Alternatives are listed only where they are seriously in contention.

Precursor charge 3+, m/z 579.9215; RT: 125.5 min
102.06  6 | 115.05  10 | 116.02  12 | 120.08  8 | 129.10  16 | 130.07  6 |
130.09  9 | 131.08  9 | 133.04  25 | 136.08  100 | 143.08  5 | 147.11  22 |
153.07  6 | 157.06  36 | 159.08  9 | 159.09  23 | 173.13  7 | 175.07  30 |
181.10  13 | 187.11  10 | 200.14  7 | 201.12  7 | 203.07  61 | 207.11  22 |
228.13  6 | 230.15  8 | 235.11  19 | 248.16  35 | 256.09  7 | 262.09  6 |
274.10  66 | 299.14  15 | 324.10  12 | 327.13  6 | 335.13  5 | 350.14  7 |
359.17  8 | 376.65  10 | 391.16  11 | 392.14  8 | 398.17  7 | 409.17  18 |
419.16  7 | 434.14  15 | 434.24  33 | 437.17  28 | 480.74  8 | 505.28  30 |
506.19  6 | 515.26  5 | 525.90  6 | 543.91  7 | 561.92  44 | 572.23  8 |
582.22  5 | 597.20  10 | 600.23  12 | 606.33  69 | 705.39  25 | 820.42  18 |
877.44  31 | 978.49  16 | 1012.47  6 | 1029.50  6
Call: SDAYYC(cam)TGDVTAWTK
Est. probability: 0.99
PTMs: carbamidomethylation on C6 | Backbone bonds with an ion: 13 of 14 | Source protein: Poly [ADP-ribose] polymerase 1 (PARP1, P09874) | Position in protein: 306-320 | Neutral mass: 1736.743 Da | Residues the ladder does not order: S1-D2
Fragment matches: y1 = 147.11; y2 = 248.16; y3 = 434.24; y4 = 505.28; y5 = 606.33; y6 = 705.39; y7 = 820.42; y8 = 877.44; y9 = 978.49; b2 = 203.07; b3 = 274.10; b4 = 437.17; b5 = 600.23; y1-H2O = 129.10; y1-NH3 = 130.09; y2-H2O = 230.15; y9-H2O++ = 480.74; b3-H2O = 256.09; b4-H2O = 419.16; b5-H2O = 582.22; a2 = 175.07; a4 = 409.17; a5 = 572.23; int TG-CO = 131.08; int TG = 159.08; int VT-CO = 173.13; int VT = 201.12; int AY-CO = 207.11; int AY = 235.11; int C(cam)T = 262.09; int YY-CO = 299.14; int YC(cam) = 324.10; int YY = 327.13; int DAY = 350.14; int TAW = 359.17; int AYY = 398.17; int C(cam)TGD = 434.14; imm(C(cam)) = 133.04; imm(Y) = 136.08; imm(W) = 159.09

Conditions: The sample under study is from Homo sapiens. Sample details: material: colorectal tissue, microdissected cells (FFPE); clinical group: adenoma. Digestion enzyme: trypsin. Fragmented by HCD.